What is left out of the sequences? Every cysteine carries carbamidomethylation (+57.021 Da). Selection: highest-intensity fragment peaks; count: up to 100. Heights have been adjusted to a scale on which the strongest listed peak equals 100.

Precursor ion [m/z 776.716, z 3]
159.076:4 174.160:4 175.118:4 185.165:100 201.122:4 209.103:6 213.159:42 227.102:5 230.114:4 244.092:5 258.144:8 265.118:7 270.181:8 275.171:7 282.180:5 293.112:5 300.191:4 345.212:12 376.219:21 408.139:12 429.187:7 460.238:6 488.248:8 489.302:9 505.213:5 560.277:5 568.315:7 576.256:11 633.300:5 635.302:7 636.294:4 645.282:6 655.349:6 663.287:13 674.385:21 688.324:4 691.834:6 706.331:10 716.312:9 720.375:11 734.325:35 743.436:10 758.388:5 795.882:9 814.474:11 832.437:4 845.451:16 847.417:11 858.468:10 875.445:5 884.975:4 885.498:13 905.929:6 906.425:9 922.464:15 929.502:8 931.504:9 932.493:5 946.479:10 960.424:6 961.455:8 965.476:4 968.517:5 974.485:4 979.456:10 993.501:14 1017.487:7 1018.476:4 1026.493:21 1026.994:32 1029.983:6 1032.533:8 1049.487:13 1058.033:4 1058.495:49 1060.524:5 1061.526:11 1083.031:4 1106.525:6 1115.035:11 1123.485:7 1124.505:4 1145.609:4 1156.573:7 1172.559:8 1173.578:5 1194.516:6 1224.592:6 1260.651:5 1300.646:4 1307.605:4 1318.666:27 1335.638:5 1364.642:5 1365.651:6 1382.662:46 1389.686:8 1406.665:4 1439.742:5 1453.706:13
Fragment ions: 275.17 -> y2 | 376.22 -> y3 | 489.30 -> y4 | 674.39 -> y6 | 922.46 -> y8 | 993.50 -> y9 | 1156.57 -> y10 | 1382.66 -> y12 | 691.83 -> y12 2+ | 1453.71 -> y13 | 795.88 -> y14 2+ | 905.93 -> y16 2+ | 979.46 -> y17 2+ | 1029.98 -> y18 2+ | 1058.50 -> y19 2+ | 1115.04 -> y20 2+ | 213.16 -> b2 | 270.18 -> b3 | 875.45 -> b8 | 946.48 -> b9 | 1172.56 -> b11 | 1335.64 -> b12 | 1406.67 -> b13 | 258.14 -> y2-NH3 | 858.47 -> y8-CH4SO | 929.50 -> y9-CH4SO | 488.25 -> y9-H2O 2+ | 1318.67 -> y12-CH4SO | 1364.64 -> y12-H2O | 1026.49 -> y19-CH4SO 2+ | 1049.49 -> y19-H2O 2+ | 1083.03 -> y20-CH4SO 2+ | 1106.53 -> y20-NH3 2+ | 720.38 -> b7-H2O | 1018.48 -> b19-H2O 2+ | 185.17 -> a2 | 159.08 -> int(GT) | 209.10 -> int(HA) | 227.10 -> int(PE) | 230.11 -> int(TQ) | 265.12 -> int(EY-CO) | 293.11 -> int(EY) | 429.19 -> int(GYHA) | 906.43 -> y16 2+ M+1 | 1026.99 -> y19-CH4SO 2+ M+1 | 1365.65 -> y12-H2O M+1
Rank 1: VLGTFGYHAPEYAM(+15.99)TGQLTQK [0.90]; VLGTFGYHAPEYAM(+15.99)TGQITQK [0.10]
The sequence fits with Ile and with Leu.
Mods: oxidation on M14; Formula: C105H158N26O32S; Matched intensity: 62%; Bond coverage: 15 of 20; Neutral mass: 2327.126 Da; Order not shown by the fragments: G6-Y7, P10-E11, M14-T15, G16-Q17, Q20-K21

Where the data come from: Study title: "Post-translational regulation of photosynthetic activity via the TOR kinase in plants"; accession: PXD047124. The biological source of the sample is Nicotiana benthamiana. Cleavage enzyme: trypsin. Acquisition details: instrument Q Exactive, fragmentation HCD.